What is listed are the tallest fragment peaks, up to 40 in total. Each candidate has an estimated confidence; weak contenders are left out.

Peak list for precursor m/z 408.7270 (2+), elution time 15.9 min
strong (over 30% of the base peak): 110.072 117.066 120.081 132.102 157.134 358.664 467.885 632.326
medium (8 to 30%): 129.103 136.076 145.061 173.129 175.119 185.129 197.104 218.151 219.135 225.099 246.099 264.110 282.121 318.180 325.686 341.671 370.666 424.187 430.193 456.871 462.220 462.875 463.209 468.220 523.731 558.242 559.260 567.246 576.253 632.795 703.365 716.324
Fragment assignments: 218.151: y2 +AK, 462.220: y4 +ED, 632.326: y6 +AV, 703.365: y7 +A, 185.129: b2 +LA, 129.103: y1-H2O, 157.134: a2
First choice: LAAVEDAK - secure, 99%
PTMs: none | Error: +0.7 ppm | Explained intensity: 19% | Bonds covered: 4 of 7 | From protein: ESX-5 secretion system protein EccC5 (eccC5, P9WNA5) | Protein positions: 1045-1052 | Species: Mycobacterium tuberculosis

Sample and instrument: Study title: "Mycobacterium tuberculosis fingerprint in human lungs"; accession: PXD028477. The study covers Homo sapiens and Mycobacterium tuberculosis H37Rv. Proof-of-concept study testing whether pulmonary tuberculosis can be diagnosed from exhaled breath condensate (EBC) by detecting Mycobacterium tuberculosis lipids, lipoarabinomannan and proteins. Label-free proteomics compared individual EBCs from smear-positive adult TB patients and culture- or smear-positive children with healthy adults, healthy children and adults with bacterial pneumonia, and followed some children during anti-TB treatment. Recorded for this sample: material: exhaled breath condensate; extract: total protein, trypsin digest. Protein cleavage by trypsin. Instrument for these spectra: Q Exactive HF-X.